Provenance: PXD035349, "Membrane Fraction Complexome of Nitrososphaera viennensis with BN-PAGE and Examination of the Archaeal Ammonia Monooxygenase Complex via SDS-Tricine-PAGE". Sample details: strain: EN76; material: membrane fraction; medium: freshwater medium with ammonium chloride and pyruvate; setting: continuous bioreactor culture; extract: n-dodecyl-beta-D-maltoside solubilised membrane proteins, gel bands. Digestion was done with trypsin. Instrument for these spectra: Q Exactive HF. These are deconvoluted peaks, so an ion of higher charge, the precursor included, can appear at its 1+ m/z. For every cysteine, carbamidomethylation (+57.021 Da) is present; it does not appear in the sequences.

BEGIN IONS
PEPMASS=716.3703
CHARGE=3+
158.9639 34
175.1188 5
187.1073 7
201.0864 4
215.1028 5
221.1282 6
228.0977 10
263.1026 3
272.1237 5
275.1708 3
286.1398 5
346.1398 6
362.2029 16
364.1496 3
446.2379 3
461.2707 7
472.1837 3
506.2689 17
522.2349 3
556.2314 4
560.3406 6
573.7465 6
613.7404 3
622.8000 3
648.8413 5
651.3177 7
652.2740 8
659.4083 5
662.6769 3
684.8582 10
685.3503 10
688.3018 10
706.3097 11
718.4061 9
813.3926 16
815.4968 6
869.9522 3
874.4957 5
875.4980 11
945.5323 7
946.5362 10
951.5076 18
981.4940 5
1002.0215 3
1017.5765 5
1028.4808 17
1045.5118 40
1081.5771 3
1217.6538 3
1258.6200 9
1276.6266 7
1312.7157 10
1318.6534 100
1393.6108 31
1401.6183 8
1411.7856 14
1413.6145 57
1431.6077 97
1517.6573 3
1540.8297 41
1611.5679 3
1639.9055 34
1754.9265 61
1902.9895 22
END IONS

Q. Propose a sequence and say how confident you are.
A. GSTFDVEVREPDGVVVVSQK
Probability correct: 99%
Close rivals: nothing close

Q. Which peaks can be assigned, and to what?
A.
  228.0977 b(3)-H2O
  272.1237 int. DGV
  275.1708 y(2)
  346.1398 int. TFD-H2O
  362.2029 y(3)
  364.1496 int. TFD
  461.2707 y(4)
  560.3406 y(5)
  659.4083 y(6)
  815.4968 y(8)
  951.5076 y(17)^2+
  1002.0215 y(18)^2+
  1312.7157 y(12)
  1411.7856 y(13)
  1540.8297 y(14)
  1639.9055 y(15)
  1754.9265 y(16)